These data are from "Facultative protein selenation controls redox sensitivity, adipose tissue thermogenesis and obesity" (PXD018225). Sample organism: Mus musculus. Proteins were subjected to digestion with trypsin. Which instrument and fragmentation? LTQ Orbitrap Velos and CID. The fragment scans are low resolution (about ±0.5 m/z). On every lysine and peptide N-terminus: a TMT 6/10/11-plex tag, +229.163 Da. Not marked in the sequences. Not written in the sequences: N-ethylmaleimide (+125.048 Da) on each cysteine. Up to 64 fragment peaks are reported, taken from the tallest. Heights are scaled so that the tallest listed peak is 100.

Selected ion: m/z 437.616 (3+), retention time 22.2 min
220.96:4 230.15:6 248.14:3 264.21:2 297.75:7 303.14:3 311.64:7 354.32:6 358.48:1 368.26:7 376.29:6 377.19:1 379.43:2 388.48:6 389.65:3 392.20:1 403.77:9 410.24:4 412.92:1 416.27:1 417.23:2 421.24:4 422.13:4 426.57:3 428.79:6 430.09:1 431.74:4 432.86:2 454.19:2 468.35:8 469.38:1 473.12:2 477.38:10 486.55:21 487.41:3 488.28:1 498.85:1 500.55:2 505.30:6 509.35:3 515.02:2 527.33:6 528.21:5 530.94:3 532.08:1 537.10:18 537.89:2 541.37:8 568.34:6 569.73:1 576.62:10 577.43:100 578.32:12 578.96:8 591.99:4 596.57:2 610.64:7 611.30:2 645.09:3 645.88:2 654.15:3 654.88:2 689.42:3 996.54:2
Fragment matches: y1 +K (376.29); y4(2+) +IVF (368.26); y5(2+) +A (403.77); b3 +QFA (576.62); b4 +I (689.42); y6(2+) or a2 (477.38); y1 M+1 (377.19)
Likeliest peptide: QFAIVFK
ID confidence: 95%
Alternative assignments: none
Molecular formula: C59[13C]8H105N11[15N]2O13 | Intensity explained: 12% | Bonds covered: 4 of 6 | Protein match: Nuclear factor NF-kappa-B p105 subunit (Nfkb1, P25799) | Taxon: Mus musculus | Measured neutral mass: 1309.826 Da | Residues the ladder does not order: Q1-F2, V5-F6